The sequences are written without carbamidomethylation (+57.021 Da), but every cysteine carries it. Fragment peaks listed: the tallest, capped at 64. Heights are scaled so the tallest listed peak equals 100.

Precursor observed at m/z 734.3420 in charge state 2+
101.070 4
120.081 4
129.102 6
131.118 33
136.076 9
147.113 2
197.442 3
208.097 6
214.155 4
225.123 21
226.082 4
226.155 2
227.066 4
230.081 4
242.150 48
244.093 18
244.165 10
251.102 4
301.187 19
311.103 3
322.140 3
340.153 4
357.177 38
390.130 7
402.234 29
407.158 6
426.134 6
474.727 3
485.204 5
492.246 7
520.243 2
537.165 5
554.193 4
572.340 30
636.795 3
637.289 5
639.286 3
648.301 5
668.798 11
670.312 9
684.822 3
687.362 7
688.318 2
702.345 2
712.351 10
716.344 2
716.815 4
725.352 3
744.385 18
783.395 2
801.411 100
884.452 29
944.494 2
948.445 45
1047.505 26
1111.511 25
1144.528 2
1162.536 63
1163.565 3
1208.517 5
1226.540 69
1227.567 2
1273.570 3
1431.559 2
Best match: IQDYM[Oxidation]GGDGITGPK
Match confidence: 99%
Modified residues: oxidation on M5
Theoretical neutral mass: 1466.6711 Da
Mass error: -1.2 ppm
Protein: Crh-like protein (SMACR_07003, A0A8S8ZU60)
Position in protein: 241-254
Precursor neutral mass: 1466.669 Da
Order not fixed by the main ion series: I1-Q2, G9-I10
Matched peaks: y9 at 801.411, y12 at 1226.540, y12-CH4SO at 1162.536, b2 at 242.150, y10 at 948.445, b3 at 357.177, y6 at 572.340, y4 at 402.234, y10-CH4SO at 884.452, y11-CH4SO at 1047.505, y11 at 1111.511, b2-NH3 at 225.123, y3 at 301.187, int. QD at 244.093, y8 at 744.385, y13-H2O^2 at 668.798, y2 at 244.165, immonium Y at 136.076, y7 at 687.362, a4 at 492.246, int. DYM[Oxidation] at 426.134, y1-H2O at 129.102, int. QDY at 407.158, y12-H2O at 1208.517, b3-NH3 at 340.153, immonium Q at 101.070, int. QDYM[Oxidation] at 554.193, a2 at 214.155, int. YM[Oxidation] at 311.103, y10^2 at 474.727, b4 at 520.243, y2-H2O at 226.155, precursor-CH4SO^2 at 702.345, y1 at 147.113, y9-H2O at 783.395

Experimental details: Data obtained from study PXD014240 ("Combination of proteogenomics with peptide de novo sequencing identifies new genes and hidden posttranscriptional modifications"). Sampled organism(s): Sordaria macrospora. Conditions of this sample: strain: R19027 (wild type); genotype: wild type; genome: PRJNA391581; material: mycelium; time: 7 days; medium: BMM liquid medium; method: trypsin digestion, pH 8. Cleavage enzyme: trypsin.